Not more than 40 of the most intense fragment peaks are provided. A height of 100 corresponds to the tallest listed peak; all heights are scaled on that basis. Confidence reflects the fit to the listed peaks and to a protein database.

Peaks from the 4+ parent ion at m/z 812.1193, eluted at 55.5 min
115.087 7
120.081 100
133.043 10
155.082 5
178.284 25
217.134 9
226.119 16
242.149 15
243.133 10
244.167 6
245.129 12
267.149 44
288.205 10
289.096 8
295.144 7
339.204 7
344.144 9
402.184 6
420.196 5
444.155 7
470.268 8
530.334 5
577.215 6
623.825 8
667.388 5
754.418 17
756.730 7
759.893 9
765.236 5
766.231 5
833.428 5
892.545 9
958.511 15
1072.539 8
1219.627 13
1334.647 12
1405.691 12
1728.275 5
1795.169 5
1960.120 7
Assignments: 120.081 Imm-F, 133.043 Imm-C(cam), 155.082 internal GP, 217.134 internal PF-CO, 243.133 internal LE, 245.129 internal PF, 288.205 y2, 289.096 internal C[Carbamidomethyl]Q, 530.334 y4, 577.215 b5-H2O, 667.388 y5, 754.418 y6, 759.893 y13²⁺, 833.428 y14²⁺, 958.511 y8, 1072.539 y9, 1219.627 y10, 1334.647 y11, 1405.691 y12
Top candidate: EGTFC[Carbamidomethyl]QTASGQDGSGPFLADFNGFSHLELR
Conf.: 90%
Modifications: carbamidomethylation on C5
Chemical formula: C141H205N39O48S
Precursor mass error: -1.2 ppm
Share of listed intensity explained: 56%
Bonds covered: 11 of 29
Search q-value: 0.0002
Order not fixed by the main ion series: E1-P16, G23-F24, L27-E28, L29-R30

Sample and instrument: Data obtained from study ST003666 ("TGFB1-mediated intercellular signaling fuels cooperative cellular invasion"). Sample: Homo sapiens. The study asks how leader and follower cell subpopulations, isolated from a collectively invading cancer cell population by image-guided selection (SaGA), communicate during cooperative invasion. Conditioned media from the two subpopulations were compared by label-free proteomics to define differences in their secreted proteins. Digestion: trypsin. Acquisition details: instrument Thermo Orbitrap Fusion Lumos Tribrid, fragmentation HCD.